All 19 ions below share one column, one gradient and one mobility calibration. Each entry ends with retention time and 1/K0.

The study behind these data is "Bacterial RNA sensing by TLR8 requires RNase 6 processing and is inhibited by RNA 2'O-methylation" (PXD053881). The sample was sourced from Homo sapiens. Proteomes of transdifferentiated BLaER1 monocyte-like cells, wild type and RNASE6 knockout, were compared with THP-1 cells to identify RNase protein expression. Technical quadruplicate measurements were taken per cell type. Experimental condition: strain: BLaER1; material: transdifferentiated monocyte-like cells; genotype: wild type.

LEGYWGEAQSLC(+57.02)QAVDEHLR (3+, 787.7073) RT 81.9 min; 1/K0 = 1.012
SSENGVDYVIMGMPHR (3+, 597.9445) RT 59.5 min; 1/K0 = 0.872
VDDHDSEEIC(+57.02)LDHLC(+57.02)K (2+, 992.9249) RT 37.1 min; 1/K0 = 1.118
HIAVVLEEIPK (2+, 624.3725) RT 51.7 min; 1/K0 = 0.970
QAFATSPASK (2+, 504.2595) RT 10.6 min; 1/K0 = 0.826
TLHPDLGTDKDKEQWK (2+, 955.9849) RT 21.5 min; 1/K0 = 1.145
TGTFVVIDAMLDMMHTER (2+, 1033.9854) RT 91.6 min; 1/K0 = 1.296
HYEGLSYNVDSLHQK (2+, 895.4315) RT 31.7 min; 1/K0 = 1.151
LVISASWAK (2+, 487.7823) RT 50.7 min; 1/K0 = 0.814
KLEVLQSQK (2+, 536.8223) RT 11.4 min; 1/K0 = 0.866
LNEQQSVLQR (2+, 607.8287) RT 19.2 min; 1/K0 = 0.898
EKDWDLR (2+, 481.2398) RT 15.7 min; 1/K0 = 0.807
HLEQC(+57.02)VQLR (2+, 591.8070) RT 15.5 min; 1/K0 = 0.916
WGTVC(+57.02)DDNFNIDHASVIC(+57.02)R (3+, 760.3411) RT 64.7 min; 1/K0 = 0.893
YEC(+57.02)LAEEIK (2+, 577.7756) RT 35.5 min; 1/K0 = 0.895
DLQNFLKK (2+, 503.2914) RT 37.8 min; 1/K0 = 0.862
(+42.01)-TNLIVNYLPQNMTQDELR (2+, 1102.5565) RT 86.3 min; 1/K0 = 1.214
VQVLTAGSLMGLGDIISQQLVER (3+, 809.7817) RT 93.9 min; 1/K0 = 1.044
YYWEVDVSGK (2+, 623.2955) RT 57.2 min; 1/K0 = 0.908